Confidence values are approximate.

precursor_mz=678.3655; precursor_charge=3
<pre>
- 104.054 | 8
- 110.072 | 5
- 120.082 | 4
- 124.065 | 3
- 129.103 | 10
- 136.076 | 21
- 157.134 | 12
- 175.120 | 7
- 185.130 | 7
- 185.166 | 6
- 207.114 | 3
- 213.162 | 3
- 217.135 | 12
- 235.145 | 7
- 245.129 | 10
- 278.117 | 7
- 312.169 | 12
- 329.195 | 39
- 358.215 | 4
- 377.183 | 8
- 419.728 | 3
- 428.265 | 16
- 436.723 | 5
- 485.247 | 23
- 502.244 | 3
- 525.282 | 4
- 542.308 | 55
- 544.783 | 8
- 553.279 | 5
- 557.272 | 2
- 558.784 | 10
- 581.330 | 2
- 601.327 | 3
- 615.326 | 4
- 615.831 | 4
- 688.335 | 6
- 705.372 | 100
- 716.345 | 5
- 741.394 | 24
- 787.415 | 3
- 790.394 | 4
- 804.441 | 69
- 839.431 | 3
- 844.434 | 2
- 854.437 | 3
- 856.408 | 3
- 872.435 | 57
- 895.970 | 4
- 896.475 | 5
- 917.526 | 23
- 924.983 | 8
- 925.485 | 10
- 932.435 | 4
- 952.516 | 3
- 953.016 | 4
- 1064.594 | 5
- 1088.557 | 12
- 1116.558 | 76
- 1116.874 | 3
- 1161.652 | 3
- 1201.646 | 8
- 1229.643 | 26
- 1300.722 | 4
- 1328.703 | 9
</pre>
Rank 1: AIADRVDMPFIVYNVPGR (confidence 0.99)
Modifications: none
Formula: C92H145N25O25S
Calculated mass: 2032.0564 Da
Error: +9.0 ppm
Matched intensity: 88%
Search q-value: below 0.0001
Neutral mass: 2032.075 Da
Labelled peaks: 175.12 -> y1, 329.20 -> y3, 428.27 -> y4, 542.31 -> y5, 705.37 -> y6, 804.44 -> y7, 917.53 -> y8, 1064.59 -> y9, 1161.65 -> y10, 581.33 -> y10(2+), 924.98 -> y16(2+), 185.13 -> b2, 741.39 -> b7, 872.44 -> b8, 436.72 -> b8(2+), 485.25 -> b9(2+), 1116.56 -> b10, 558.78 -> b10(2+), 1229.64 -> b11, 615.33 -> b11(2+), 1328.70 -> b12, 312.17 -> y3-NH3, 525.28 -> y5-NH3, 787.42 -> y7-NH3, 844.43 -> b15-NH3(2+), 157.13 -> a2, 1088.56 -> a10, 1201.65 -> a11, 1300.72 -> a12, 185.17 -> internal IV-CO, 213.16 -> internal IV, 217.14 -> internal PF-CO, 245.13 -> internal PF, 278.12 -> internal YN, 358.22 -> internal PFI, 377.18 -> internal VYN, 502.24 -> internal RVDM, 104.05 -> imm M, 120.08 -> imm F, 136.08 -> imm Y, 615.83 -> b11(2+) iso1, 925.49 -> y16(2+) iso1

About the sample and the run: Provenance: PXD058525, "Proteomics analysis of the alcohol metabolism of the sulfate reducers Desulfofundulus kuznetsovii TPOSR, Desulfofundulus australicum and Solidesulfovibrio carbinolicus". The sample: material: cells; genotype: wild type; treatment: electron donor: methanol; dose: 20 mM; medium: sulfate basal medium with cobalt and vitamin B12; time: mid-exponential phase. Protease: trypsin. Spectra from Orbitrap Exploris 480, fragmentation method HCD.